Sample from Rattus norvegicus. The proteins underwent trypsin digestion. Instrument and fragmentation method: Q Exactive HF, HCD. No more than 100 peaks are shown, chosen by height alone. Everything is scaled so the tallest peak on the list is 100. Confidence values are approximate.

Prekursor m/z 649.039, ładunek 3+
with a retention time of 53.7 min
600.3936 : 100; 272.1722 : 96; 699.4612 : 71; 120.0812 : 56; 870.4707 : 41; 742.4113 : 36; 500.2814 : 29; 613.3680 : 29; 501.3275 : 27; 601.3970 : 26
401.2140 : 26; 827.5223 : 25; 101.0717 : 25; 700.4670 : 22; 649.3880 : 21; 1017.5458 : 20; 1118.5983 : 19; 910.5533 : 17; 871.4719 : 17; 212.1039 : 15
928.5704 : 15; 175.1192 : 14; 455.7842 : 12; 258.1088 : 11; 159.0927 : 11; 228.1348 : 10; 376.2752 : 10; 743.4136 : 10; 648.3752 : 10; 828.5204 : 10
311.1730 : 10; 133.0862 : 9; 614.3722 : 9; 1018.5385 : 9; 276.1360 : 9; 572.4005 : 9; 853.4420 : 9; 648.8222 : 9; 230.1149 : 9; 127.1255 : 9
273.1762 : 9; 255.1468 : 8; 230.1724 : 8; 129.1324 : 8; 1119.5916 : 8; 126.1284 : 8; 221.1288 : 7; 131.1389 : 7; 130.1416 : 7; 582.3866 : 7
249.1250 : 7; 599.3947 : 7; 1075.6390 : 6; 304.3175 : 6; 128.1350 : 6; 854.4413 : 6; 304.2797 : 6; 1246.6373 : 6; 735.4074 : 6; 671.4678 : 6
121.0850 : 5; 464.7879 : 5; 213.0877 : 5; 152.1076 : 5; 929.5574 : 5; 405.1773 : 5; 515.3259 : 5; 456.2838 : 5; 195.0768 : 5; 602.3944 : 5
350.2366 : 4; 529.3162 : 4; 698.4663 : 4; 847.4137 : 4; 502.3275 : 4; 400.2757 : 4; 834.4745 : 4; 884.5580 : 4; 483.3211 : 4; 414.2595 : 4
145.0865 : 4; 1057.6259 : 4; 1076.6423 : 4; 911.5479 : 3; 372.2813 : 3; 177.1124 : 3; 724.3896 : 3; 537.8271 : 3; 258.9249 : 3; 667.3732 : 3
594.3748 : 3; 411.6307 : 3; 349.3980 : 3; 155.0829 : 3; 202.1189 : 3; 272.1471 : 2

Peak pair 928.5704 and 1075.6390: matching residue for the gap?
The gap is 147.0686, which matches phenylalanine (F), residue mass 147.0684.

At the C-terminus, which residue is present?
Arginine, R.

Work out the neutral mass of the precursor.
Using (m/z − 1.00728) × 3, the mass is 1944.095 Da.

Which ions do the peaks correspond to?
y1 +R at 175.1192, y2 +P at 272.1722, y3 +E at 401.2140, y4 +V at 500.2814, y5 +L at 613.3680, y6 +E at 742.4113, y7 +Q at 870.4707, y8 +F at 1017.5458, y9 +T at 1118.5983, y10 +Q at 1246.6373, b2 +(+229.16)-GL at 400.2757, b3 +T at 501.3275, b4 +V at 600.3936, b5 +V at 699.4612, b6 +Q at 827.5223, b7 +T at 928.5704, b8 +F at 1075.6390, y2-NH3 at 255.1468, y7-NH3 at 853.4420, b4-H2O at 582.3866, b7-H2O at 910.5533, b8-H2O at 1057.6259, a2 at 372.2813, a4 at 572.4005, a5 at 671.4678, int QT-CO at 202.1189, int QT-H2O at 212.1039, int TF-CO at 221.1288, int VQ at 228.1348, int QT at 230.1149, int TF at 249.1250, int QE at 258.1088, int FQ at 276.1360, int FQE at 405.1773, Q immonium at 101.0717, F immonium at 120.0812, cleaved tag at 230.1724, tag reporter at 126.1284, tag reporter at 127.1255, tag reporter at 128.1350, tag reporter at 129.1324, tag reporter at 130.1416, tag reporter at 131.1389, F immonium M+1 at 121.0850, y2 M+1 at 273.1762, b3 M+1 at 502.3275, b4 M+1 at 601.3970, y5 M+1 at 614.3722, b5 M+1 at 700.4670, y6 M+1 at 743.4136, b6 M+1 at 828.5204, y7-NH3 M+1 at 854.4413, y7 M+1 at 871.4719, b8 M+1 at 1076.6423

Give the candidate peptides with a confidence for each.
(+229.16)-GLTVVQTFQELVEPR (confident, 99%)